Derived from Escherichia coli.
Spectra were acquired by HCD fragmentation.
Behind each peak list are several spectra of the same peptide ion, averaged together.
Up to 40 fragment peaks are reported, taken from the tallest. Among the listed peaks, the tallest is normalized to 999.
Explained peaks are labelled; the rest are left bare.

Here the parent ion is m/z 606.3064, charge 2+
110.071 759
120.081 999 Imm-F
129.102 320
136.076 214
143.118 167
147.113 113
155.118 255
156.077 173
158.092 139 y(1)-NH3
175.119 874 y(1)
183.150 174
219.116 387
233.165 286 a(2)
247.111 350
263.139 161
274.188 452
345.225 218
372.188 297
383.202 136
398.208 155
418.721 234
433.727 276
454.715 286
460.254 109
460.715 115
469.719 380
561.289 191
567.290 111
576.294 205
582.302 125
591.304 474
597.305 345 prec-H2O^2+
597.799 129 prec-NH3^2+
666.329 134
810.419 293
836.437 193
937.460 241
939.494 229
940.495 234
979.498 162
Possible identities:
  LFSFDDALAGR	tentative